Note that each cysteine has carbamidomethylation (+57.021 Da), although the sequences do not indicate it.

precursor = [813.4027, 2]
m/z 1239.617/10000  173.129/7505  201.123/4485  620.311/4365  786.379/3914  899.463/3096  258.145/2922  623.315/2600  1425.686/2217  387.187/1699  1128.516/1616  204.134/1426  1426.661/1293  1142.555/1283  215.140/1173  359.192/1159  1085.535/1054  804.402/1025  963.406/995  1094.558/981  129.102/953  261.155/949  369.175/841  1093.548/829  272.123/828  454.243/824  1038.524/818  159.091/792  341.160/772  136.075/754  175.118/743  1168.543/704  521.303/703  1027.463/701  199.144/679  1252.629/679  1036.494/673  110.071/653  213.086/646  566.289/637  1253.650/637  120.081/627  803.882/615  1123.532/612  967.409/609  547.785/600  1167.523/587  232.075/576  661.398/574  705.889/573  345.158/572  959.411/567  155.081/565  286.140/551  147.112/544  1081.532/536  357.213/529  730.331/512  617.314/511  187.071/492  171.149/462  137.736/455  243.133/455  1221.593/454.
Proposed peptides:
  TVGEPGWLYGSFQGK: firm
PTMs: none | Calculated monoisotopic mass: 1624.7886 Da
Ions assigned:
m/z 1239.617/10000(y11)  173.129/7505(a2)  201.123/4485(b2)  620.311/4365(y11^2)  786.379/3914(y7)  899.463/3096(y8)  258.145/2922(b3)  623.315/2600(y6)  1425.686/2217(y13)  387.187/1699(b4)  1128.516/1616(?)  204.134/1426(y2)  1426.661/1293(?)  1142.555/1283(y10)  215.140/1173(?)  359.192/1159(a4)  1085.535/1054(y9)  804.402/1025(precursor-H2O^2)  963.406/995(?)  1094.558/981(?)  129.102/953(y1-H2O)  261.155/949(?)  369.175/841(b4-H2O)  1093.548/829(?)  272.123/828(?)  454.243/824(internal PGWL)  1038.524/818(?)  159.091/792(Imm-W)  341.160/772(internal PGW)  136.075/754(Imm-Y)  175.118/743(?)  1168.543/704(?)  521.303/703(?)  1027.463/701(?)  199.144/679(?)  1252.629/679(?)  1036.494/673(?)  110.071/653(?)  213.086/646(?)  566.289/637(y5)  1253.650/637(?)  120.081/627(Imm-F)  803.882/615(?)  1123.532/612(?)  967.409/609(?)  547.785/600(?)  1167.523/587(?)  232.075/576(?)  661.398/574(?)  705.889/573(?)  345.158/572(?)  959.411/567(?)  155.081/565(internal PG)  286.140/551(internal VGE)  147.112/544(y1)  1081.532/536(?)  357.213/529(?)  730.331/512(?)  617.314/511(?)  187.071/492(internal GE)  171.149/462(?)  137.736/455(?)  243.133/455(?)  1221.593/454(?).

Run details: This sample is of Mus musculus origin. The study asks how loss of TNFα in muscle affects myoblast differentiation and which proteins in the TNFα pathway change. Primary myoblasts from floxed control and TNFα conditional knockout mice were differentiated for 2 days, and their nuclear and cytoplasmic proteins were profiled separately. Sample conditions: material: primary myoblasts; genotype: floxed control (Tnf flox); time: 2 days differentiation; extract: nuclear protein fraction. The protease used was trypsin. Spectra were acquired by HCD fragmentation; the instrument was Orbitrap Exploris 480.